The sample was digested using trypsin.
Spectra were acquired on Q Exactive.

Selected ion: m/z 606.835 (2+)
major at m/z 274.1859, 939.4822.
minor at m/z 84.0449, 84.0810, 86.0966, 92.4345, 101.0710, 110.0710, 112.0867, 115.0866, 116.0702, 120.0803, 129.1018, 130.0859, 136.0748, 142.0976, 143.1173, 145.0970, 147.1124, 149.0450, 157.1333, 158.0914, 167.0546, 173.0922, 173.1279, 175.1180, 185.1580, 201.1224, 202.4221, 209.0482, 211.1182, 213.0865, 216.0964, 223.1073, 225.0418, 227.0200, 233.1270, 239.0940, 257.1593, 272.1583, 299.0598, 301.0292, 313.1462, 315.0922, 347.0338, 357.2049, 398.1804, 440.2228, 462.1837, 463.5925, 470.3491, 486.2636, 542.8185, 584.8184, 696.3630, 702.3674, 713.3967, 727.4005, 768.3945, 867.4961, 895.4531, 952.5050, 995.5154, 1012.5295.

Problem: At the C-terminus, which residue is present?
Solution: The residue is arginine (R).

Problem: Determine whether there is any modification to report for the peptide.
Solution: No.

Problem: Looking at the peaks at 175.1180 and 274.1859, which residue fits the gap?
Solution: The residue mass of valine (V) is 99.0684, which matches the gap of 99.0679.

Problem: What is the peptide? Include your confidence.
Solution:
1) TVALDARPDVR, 99%

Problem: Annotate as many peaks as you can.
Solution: 86.0966 Imm-L/I, 112.0867 Imm-R-NH3, 158.0914 y1-NH3, 173.1279 a2, 175.1180 y1, 201.1224 b2, 213.0865 internal PD, 257.1593 y2-NH3, 272.1583 b3, 274.1859 y2, 357.2049 y6++, 440.2228 internal DARP, 486.2636 y4, 713.3967 y6, 727.4005 b7, 939.4822 b9, 995.5154 y9-NH3